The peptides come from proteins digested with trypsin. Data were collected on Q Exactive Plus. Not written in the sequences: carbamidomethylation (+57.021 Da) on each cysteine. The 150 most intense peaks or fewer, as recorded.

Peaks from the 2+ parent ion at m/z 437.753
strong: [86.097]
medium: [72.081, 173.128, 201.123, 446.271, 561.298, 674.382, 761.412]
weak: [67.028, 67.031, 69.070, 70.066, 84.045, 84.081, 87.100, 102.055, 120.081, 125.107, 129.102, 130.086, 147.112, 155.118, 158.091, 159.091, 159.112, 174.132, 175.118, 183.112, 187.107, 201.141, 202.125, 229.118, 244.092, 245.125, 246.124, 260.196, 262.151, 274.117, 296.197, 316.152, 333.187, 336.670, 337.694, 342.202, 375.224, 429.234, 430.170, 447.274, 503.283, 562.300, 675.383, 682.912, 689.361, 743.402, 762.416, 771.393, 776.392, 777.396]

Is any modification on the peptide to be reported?
Modifications to report: none.

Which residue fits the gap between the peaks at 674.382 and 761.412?
The spacing of 87.030 matches serine (S), whose residue mass is 87.032.

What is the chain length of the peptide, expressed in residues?
8 residues in total.

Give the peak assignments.
175.118	y1
262.151	y2
333.187	y3
446.271	y4
561.298	y5
674.382	y6
337.694	y6^2
761.412	y7
201.123	b2
429.234	b4
158.091	y1-NH3
245.125	y2-NH3
743.402	y7-H2O
183.112	b2-H2O
296.197	b3-H2O
173.128	a2
229.118	ID internal
316.152	SID internal
342.202	IDL internal
86.097	L/I immonium
87.100	L/I immonium 13C
174.132	a2 13C
202.125	b2 13C
447.274	y4 13C
562.300	y5 13C
675.383	y6 13C
762.416	y7 13C

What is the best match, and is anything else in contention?
LSIDLASR
Estimated probability: 99%

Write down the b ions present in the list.
b2 and b4.

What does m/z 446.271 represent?
The peak at m/z 446.271 is y4: the last 4 residues (LASR), charge 1+.

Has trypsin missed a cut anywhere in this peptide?
None were missed.

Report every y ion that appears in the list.
y1, y2, y3, y4, y5, y6 and y7.